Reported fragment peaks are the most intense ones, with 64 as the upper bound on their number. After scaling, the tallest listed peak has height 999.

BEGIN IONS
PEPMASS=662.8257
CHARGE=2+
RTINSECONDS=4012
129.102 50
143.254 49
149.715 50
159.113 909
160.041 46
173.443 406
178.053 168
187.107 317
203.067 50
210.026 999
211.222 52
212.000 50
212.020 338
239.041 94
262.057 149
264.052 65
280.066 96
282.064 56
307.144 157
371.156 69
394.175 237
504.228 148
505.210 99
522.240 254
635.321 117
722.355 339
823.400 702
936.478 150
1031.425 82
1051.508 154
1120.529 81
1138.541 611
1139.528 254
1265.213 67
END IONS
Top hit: SVSDITSIQSC[+57.0215]K
Reliability: very high
Modifications: carbamidomethylation on C11 | Calculated mass: 1323.6340 Da | Precursor error: +2.1 ppm | Share of listed intensity explained: 60% | Protein match: C2 domain-containing protein 3 (C2cd3, Q52KB6) | Location: 1287-1298 | Organism: Mus musculus | Residues the ladder does not order: S1-V2, C11-K12
Identified fragments: 129.102 y1-H2O, 159.113 a2, 187.107 b2, 203.067 int. SD, 307.144 y2, 371.156 b4-H2O, 394.175 y3, 504.228 y4-H2O, 505.210 y4-NH3, 522.240 y4, 635.321 y5, 722.355 y6, 823.400 y7, 936.478 y8, 1051.508 y9, 1120.529 y10-H2O, 1138.541 y10

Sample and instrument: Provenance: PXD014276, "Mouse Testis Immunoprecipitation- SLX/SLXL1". Sample organism: Mus musculus. The sample: material: testis lysate; treatment: SLX/SLXL1 antibody immunoprecipitation. Proteins were cut into peptides with trypsin. Fragmentation mode: HCD.